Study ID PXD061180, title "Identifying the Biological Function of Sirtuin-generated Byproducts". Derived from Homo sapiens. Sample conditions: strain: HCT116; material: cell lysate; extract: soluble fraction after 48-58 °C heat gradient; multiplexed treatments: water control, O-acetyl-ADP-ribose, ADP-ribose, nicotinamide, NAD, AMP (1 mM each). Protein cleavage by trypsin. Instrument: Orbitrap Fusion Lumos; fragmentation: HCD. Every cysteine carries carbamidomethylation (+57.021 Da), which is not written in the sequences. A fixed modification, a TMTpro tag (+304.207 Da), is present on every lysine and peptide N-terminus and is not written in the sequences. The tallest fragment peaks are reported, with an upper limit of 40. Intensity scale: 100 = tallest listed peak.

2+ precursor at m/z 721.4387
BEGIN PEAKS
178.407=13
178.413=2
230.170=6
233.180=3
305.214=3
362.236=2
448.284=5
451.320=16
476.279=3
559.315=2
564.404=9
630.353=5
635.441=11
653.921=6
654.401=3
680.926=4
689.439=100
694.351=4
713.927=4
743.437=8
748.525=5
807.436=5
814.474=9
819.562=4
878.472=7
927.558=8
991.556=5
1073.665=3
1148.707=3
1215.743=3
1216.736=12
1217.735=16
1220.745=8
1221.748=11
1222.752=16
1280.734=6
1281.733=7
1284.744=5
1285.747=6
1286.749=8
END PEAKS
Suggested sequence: GNM[Oxidation]ALAIK
Match confidence: firm
Competing matches: none
Mods: oxidation on M3
Elemental formula: C51[13C]14H114N12[15N]4O17S
Mass error: +0.6 ppm
Share of listed intensity explained: 59%
Cleavages seen: 7 of 7
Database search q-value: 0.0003
Source protein: Hydroxysteroid dehydrogenase-like protein 2 (HSDL2, Q6YN16)
Residues the ladder does not order: none
What each peak is: y1 at 451.320 | y2 at 564.404 | y3 at 635.441 | y4 at 748.525 | y5 at 819.562 | b1 at 362.236 | b2 at 476.279 | b4 at 694.351 | b5 at 807.436 | b6 at 878.472 | b7 at 991.556 | b3-CH4SO at 559.315 | b4-CH4SO at 630.353 | b5-CH4SO at 743.437 | b6-CH4SO at 814.474 | b7-CH4SO at 927.558 | a2 at 448.284 | p-CH4SO(2+) at 689.439 | whole tag at 305.214